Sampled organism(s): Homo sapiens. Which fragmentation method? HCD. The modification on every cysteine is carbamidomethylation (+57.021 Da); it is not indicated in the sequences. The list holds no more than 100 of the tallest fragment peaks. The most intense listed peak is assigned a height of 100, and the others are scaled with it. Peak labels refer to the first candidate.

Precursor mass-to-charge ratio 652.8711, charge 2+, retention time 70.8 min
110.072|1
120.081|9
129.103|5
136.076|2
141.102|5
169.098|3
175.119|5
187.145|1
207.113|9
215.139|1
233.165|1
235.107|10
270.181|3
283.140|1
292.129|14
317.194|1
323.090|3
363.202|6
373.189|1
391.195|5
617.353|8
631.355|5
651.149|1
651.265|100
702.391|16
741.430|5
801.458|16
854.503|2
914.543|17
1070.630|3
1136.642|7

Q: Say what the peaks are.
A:
y1 +R 175.119
y3 +AA 317.194
y6 +TNV 631.355
y7 +A 702.391
y8 +V 801.458
y9 +L 914.543
y11 +GV 1070.630
b2 +SF 235.107
b3 +G 292.129
b4 +V 391.195
b4-H2O 373.189
a2 207.113
a4 363.202
int. GVL 270.181
immonium F 120.081

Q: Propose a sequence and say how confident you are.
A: SFGVLVATNVAAR
Chance of being right: 0.99

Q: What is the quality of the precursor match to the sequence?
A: The error is +2.2 ppm relative to the theoretical m/z of 652.8697.

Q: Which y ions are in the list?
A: y1, y3, y6, y7, y8, y9 and y11.

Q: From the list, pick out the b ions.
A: b2, b3 and b4.

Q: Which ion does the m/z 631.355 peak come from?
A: The m/z 631.355 peak is y6, meaning the last 6 residues (TNVAAR), charge 1+.